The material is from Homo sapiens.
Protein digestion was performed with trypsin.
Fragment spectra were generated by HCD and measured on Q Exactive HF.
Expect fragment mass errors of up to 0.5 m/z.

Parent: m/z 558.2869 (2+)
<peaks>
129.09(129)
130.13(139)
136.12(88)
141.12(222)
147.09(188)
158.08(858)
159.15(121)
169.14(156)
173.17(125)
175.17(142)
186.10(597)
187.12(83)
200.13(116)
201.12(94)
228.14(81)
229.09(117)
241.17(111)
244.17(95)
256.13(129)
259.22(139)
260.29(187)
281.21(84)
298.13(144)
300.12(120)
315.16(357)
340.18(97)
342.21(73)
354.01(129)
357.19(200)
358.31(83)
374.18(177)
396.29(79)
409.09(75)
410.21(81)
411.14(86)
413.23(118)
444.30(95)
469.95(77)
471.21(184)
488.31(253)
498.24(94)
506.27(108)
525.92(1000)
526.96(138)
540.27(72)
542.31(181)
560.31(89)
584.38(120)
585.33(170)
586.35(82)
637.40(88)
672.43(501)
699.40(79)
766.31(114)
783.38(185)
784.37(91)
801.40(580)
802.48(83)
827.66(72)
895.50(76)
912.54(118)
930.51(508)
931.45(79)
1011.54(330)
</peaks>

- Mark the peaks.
  147.09 -> y1, 260.29 -> y2, 374.18 -> y3, 488.31 -> y4, 672.43 -> y6, 801.40 -> y7, 930.51 -> y8, 186.10 -> b2, 315.16 -> b3, 444.30 -> b4, 129.09 -> y1-18, 130.13 -> y1-17, 357.19 -> y3-17, 542.31 -> y5-17, 912.54 -> y8-18, 169.14 -> b2-17, 298.13 -> b3-17, 540.27 -> b5-17, 158.08 -> a2, 802.48 -> y7 13C, 931.45 -> y8 13C

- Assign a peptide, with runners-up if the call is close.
  NAEELANNLK (0.99)

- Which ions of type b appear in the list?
  b2, b3 and b4.